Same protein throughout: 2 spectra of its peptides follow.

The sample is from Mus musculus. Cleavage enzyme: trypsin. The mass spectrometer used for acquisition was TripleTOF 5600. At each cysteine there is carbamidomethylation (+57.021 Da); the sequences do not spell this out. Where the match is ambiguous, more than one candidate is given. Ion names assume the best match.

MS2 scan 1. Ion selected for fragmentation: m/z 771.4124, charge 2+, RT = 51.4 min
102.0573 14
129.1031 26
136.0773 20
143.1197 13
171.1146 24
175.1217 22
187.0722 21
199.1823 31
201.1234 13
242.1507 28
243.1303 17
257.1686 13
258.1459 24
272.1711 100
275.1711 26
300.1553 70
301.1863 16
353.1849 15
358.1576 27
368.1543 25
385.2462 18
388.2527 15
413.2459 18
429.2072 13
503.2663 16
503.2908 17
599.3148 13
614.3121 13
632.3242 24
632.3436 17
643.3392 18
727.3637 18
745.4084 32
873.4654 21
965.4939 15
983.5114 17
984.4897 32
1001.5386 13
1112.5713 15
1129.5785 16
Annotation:
| m/z | ion |
|---|---|
| 275.1711 | y2 +QK |
| 388.2527 | y3 +L |
| 503.2908 | y4 +D |
| 632.3242 | y5 +E |
| 745.4084 | y6 +I |
| 873.4654 | y7 +Q |
| 1001.5386 | y8 +Q |
| 1129.5785 | y9 +Q |
| 171.1146 | b2 +IG |
| 300.1553 | b3 +E |
| 413.2459 | b4 +L |
| 129.1031 | y1-H2O |
| 258.1459 | y2-NH3 |
| 614.3121 | y5-H2O |
| 983.5114 | y8-H2O |
| 984.4897 | y8-NH3 |
| 1112.5713 | y9-NH3 |
| 143.1197 | a2 |
| 385.2462 | a4 |
| 187.0722 | int GE |
| 242.1507 | int LQ |
| 358.1576 | int IED |
Match: IGELQQQIEDLQK
How sure: 0.99
Alternative assignments: none found

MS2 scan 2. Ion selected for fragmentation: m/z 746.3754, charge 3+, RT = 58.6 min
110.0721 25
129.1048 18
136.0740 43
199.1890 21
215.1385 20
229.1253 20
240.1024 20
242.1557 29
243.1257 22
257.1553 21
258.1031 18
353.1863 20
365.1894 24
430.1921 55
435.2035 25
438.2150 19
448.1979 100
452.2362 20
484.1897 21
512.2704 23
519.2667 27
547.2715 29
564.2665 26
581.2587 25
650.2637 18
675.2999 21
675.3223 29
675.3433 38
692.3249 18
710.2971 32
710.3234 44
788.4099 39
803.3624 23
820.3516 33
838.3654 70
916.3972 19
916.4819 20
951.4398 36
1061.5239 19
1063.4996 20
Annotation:
| m/z | ion |
|---|---|
| 581.2587 | y4 |
| 710.3234 | y5 +E |
| 838.3654 | y6 +Q |
| 951.4398 | y7 +L |
| 448.1979 | b3 +YFH |
| 547.2715 | b4 +V |
| 675.3223 | b5 +Q |
| 788.4099 | b6 +L |
| 916.4819 | b7 +Q |
| 435.2035 | y3-NH3 |
| 820.3516 | y6-H2O |
| 430.1921 | b3-H2O |
| 110.0721 | H immonium |
| 136.0740 | Y immonium |
Match: YFHVQLQLEQLQEENYR
How sure: 0.99
Alternative assignments: none found

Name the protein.
Protein Hook homolog 1 (Hook1, Q8BIL5).

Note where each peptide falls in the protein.
YFHVQLQLEQLQEENYR (247-263), IGELQQQIEDLQK (517-529).

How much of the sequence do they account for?
30 of 728 residues (4%).